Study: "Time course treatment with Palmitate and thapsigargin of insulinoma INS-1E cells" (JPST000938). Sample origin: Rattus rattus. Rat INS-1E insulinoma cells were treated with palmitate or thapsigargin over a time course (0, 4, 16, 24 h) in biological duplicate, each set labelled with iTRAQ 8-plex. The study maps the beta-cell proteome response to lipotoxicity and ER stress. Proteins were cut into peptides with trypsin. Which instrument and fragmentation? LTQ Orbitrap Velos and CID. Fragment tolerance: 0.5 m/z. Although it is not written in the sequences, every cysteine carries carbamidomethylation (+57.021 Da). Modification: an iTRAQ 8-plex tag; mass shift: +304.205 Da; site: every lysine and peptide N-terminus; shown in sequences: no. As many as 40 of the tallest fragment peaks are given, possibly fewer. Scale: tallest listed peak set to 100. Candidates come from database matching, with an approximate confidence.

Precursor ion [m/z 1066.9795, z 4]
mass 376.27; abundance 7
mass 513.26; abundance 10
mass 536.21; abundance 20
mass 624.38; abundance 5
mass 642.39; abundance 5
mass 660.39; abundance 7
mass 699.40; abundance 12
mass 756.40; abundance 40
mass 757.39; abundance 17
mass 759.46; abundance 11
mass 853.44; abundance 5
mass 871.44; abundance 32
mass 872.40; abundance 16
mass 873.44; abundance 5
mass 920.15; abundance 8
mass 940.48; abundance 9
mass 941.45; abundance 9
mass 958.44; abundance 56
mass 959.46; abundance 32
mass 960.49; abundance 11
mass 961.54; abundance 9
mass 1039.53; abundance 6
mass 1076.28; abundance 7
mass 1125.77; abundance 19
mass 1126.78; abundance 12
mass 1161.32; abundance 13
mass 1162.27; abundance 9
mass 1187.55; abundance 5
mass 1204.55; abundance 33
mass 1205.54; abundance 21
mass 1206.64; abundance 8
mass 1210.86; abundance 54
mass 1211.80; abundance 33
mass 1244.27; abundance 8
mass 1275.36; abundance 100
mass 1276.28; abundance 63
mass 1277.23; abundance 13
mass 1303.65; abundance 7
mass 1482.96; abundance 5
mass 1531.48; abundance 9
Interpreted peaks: {"y3": 376.27, "y4": 536.21, "y5": 699.40, "y6": 756.40, "y7": 871.44, "y8": 958.44, "y10": 1204.55, "y11": 1303.65, "b16(2+)": 1076.28, "b17(2+)": 1125.77, "b18(2+)": 1161.32, "b19(2+)": 1210.86, "b20(2+)": 1275.36, "b26(2+)": 1531.48, "y7-H2O": 853.44, "y8-H2O": 940.48, "y9-H2O": 1039.53, "y10-NH3": 1187.55, "y6 isotope": 757.39, "y7 isotope": 872.40, "y8 isotope": 959.46, "y10 isotope": 1205.54}
Hits:
  SM[Oxidation]QPGSDQNHFCQPTDVAVEPSTGAVFVSDGYCNSR 0.90
Theoretical neutral mass: 4263.8839 Da
Share of listed intensity explained: 69%
Bond coverage: 13 of 35
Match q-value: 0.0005